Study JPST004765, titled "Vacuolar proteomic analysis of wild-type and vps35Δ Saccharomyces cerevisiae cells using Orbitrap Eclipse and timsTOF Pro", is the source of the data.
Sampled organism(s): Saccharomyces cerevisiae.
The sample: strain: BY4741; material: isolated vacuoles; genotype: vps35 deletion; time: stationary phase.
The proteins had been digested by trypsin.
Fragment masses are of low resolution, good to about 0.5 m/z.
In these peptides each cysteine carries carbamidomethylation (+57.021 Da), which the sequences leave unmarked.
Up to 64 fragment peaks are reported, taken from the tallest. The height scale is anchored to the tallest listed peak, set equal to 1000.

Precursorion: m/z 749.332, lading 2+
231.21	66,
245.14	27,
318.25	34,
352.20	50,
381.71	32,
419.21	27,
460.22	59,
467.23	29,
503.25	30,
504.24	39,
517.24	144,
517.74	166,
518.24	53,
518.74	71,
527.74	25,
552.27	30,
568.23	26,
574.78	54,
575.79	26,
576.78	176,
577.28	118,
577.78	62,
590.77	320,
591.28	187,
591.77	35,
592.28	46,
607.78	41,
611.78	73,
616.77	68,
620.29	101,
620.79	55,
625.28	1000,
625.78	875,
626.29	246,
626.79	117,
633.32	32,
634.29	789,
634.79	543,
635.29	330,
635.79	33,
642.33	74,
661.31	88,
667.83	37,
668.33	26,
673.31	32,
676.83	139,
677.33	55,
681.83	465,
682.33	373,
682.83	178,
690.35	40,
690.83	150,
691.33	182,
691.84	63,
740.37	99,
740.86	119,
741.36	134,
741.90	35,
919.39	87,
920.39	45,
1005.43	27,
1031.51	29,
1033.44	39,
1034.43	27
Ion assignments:
231.21  y2
318.25  y3
1031.51  y9
642.33  y11^2
352.20  b3
467.23  b4
661.31  b6
919.39  b8
1033.44  b9
517.24  b9^2
590.77  b10^2
634.29  b11^2
690.83  b12^2
690.35  y6-H2O
1005.43  a9
740.37  prec-H2O^2
920.39  b8 iso1
1034.43  b9 iso1
Interpretation: DVHDGHEENFSIV [0.99]
Molecular formula: C64H92N18O24 | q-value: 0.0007 | Protein's organism: Saccharomyces cerevisiae